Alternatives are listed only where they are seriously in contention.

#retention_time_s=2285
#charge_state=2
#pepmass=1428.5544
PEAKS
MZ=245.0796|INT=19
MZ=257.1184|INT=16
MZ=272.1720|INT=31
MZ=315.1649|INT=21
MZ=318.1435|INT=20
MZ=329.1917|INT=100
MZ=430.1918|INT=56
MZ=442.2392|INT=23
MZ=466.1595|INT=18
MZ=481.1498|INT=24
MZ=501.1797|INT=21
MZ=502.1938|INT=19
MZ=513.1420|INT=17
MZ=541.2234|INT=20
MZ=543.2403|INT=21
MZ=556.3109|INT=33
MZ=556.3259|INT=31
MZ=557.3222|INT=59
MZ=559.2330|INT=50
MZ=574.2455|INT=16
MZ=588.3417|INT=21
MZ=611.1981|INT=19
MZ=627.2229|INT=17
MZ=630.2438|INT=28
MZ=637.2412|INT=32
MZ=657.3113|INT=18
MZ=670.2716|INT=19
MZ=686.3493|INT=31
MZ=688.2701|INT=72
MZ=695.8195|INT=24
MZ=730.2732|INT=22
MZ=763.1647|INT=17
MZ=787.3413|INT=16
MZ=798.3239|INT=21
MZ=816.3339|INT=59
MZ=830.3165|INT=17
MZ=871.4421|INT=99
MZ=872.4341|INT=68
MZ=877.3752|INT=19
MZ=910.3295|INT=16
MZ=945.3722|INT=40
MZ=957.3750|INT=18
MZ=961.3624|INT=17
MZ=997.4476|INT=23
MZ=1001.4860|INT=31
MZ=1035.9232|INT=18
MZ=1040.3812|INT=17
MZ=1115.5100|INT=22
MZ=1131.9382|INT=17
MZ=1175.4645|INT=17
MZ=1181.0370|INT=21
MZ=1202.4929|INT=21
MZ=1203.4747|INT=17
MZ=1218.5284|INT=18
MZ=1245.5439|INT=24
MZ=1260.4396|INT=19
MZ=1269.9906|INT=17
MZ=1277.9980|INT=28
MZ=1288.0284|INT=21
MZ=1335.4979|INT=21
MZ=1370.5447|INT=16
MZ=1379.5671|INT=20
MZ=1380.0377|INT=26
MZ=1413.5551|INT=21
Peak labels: y2 +PR = 272.1720, y3 +G = 329.1917, y5 +QV = 556.3259, y7 +WE = 871.4421, y9 +DE = 1115.5100, y22 2+ = 1335.4979, b4 = 430.1918, b5 +E = 559.2330, b6 +E = 688.2701, b7 +Q = 816.3339, b8 +E = 945.3722, b10 +EQ = 1202.4929, y18-H3PO4 2+ = 1035.9232, y21-NH3 2+ = 1269.9906, b5-H2O = 541.2234, b6-H2O = 670.2716, b7-H2O = 798.3239, b12-H2O = 1370.5447, precursor-H3PO4 2+ = 1379.5671
Rank 1: SVNEEEQEEQGEGS[+79.9663]EDEWEQVGPR, probability 0.99
Formula: C112H167N32O54P
Bond coverage: 12 of 23
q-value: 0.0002
Source protein: Ubiquitin carboxyl-terminal hydrolase 10 (USP10, Q14694)
Organism: Homo sapiens
Neutral mass: 2855.094 Da
Order not fixed by the main ion series: S1-V2, N3-E4, E9-Q10, G11-E15, D16-E17, W18-E19, Q20-V21, P23-R24

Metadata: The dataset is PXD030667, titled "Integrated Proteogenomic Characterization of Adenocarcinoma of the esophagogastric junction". The biological material was derived from Homo sapiens. The proteins had been digested by trypsin. The data come from autoflex.